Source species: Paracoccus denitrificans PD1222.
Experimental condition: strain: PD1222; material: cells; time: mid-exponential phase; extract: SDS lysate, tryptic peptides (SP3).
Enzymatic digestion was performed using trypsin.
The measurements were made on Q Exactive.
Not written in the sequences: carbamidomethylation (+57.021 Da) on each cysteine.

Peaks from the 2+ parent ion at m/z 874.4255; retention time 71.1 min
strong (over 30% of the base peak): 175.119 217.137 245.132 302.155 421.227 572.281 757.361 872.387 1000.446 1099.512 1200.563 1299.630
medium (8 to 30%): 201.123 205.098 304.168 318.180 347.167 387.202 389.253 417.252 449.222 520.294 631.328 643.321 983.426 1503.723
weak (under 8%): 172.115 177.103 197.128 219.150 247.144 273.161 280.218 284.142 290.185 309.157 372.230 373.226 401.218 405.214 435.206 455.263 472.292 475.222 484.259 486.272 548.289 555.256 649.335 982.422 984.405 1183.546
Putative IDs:
1. MLGFVTVQDNAPGAGDR, probability 0.99
Mods: none
Intensity explained: 91%
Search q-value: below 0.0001
Protein match: DUF2478 domain-containing protein (Pden_2557, A1B550)
Residues: 1-17
Measured neutral mass: 1746.836 Da
Peak identities: 1200.56 = y12 | 572.28 = y6 | 1000.45 = y10 | 302.16 = b3 | 217.14 = a2 | 757.36 = y8 | 1099.51 = y11 | 421.23 = a4 | 1299.63 = y13 | 245.13 = b2 | 872.39 = y9 | 175.12 = y1 | 983.43 = y10-NH3 | 304.17 = internal GFV | 449.22 = b4 | 1503.72 = y15 | 643.32 = y7 | 631.33 = b6-H2O | 318.18 = internal LGF | 347.17 = y3 | 520.29 = a5 | 201.12 = internal VT | 205.10 = internal GF | 417.25 = internal LGFV | 405.21 = internal GFVT | 177.10 = internal GF-CO | 1183.55 = y12-NH3 | 548.29 = b5 | 219.15 = internal FV-CO | 555.26 = y6-NH3 | 649.34 = b6 | 475.22 = y5 | 247.14 = internal FV | 284.14 = b3-H2O